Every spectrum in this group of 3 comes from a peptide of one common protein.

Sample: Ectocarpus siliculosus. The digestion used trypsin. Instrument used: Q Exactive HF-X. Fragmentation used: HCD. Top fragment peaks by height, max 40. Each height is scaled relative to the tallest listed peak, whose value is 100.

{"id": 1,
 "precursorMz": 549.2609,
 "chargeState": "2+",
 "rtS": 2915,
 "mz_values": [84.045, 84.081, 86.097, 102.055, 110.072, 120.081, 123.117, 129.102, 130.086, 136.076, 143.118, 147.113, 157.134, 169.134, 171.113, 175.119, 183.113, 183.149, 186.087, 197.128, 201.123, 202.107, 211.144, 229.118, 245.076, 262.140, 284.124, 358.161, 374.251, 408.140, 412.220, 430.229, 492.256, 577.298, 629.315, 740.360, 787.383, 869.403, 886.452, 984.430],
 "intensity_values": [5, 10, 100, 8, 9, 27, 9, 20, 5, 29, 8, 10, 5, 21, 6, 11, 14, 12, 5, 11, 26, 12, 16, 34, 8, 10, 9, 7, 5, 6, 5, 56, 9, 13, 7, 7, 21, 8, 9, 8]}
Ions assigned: 147.113 -> y1, 262.140 -> y2, 430.229 -> y4, 577.298 -> y5, 740.360 -> y6, 869.403 -> y7, 984.430 -> y8, 229.118 -> b2, 358.161 -> b3, 129.102 -> y1-H2O, 130.086 -> y1-NH3, 412.220 -> y4-H2O, 201.123 -> a2, 245.076 -> int. DE, 284.124 -> int. PAD, 408.140 -> int. DEY, 84.045 -> E-H2O immonium, 84.081 -> K-NH3 immonium, 86.097 -> L/I immonium, 102.055 -> E immonium, 120.081 -> F immonium, 136.076 -> Y immonium
Hits:
* LDEYFPADK (prob. 99%)

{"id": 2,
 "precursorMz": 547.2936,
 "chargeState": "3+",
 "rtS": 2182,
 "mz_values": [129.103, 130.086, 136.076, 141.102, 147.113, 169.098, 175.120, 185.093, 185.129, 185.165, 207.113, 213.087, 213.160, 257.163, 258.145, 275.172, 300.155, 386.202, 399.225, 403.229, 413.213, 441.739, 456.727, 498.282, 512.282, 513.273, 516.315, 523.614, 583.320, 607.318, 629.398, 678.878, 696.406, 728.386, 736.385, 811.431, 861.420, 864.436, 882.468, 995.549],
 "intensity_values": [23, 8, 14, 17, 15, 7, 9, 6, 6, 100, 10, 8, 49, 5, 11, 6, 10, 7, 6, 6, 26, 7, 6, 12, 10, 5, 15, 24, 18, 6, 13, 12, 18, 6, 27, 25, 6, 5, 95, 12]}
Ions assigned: 147.113 -> y1, 275.172 -> y2, 403.229 -> y3, 516.315 -> y4, 629.398 -> y5, 678.878 -> y12^2, 736.385 -> y13^2, 523.614 -> y14^3, 169.098 -> b2, 129.103 -> y1-H2O, 130.086 -> y1-NH3, 257.163 -> y2-H2O, 258.145 -> y2-NH3, 386.202 -> y3-NH3, 141.102 -> a2
Hits:
* APDGGEKENLLIQQK (prob. 99%)
Further peaks fit a co-eluting peptide: VLADLAVHEK [z=2] - 213.160 -> b2, 399.225 -> b4, 413.213 -> y3, 512.282 -> y4, 583.320 -> y5, 696.406 -> y6, 811.431 -> y7, 882.468 -> y8, 995.549 -> y9

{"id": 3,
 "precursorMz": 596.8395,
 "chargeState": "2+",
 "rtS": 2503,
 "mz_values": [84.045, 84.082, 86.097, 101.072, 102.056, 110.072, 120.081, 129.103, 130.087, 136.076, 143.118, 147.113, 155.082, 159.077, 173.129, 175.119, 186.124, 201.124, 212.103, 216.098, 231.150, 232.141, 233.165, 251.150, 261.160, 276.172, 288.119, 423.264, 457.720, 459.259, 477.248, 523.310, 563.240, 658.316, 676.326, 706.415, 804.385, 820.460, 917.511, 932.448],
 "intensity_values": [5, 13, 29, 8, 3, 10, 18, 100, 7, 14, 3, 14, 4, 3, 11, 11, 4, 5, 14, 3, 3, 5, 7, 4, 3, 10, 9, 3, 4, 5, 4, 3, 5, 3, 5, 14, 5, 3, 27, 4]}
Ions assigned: 147.113 -> y1, 423.264 -> y3, 706.415 -> y6, 820.460 -> y7, 917.511 -> y8, 459.259 -> y8^2, 523.310 -> y9^2, 276.172 -> b2, 129.103 -> y1-H2O, 130.087 -> y1-NH3, 84.082 -> K-NH3 immonium, 86.097 -> L/I immonium, 120.081 -> F immonium, 136.076 -> Y immonium
Hits:
* FKPNPSVYLK (prob. 99%)
Further peaks fit a co-eluting peptide: IFQQIESDGR [z=2] - 175.119 -> y1, 232.141 -> y2, 261.160 -> b2, 563.240 -> y5, 676.326 -> y6, 804.385 -> y7, 932.448 -> y8

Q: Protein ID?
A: Haloacid dehalogenase-like hydrolase (Esi_0100_0020, D8LC90).

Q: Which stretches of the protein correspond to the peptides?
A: APDGGEKENLLIQQK (116-130), LDEYFPADK (181-189), FKPNPSVYLK (202-211).

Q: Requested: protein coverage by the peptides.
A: 34 of 327 amino acid residues (10%).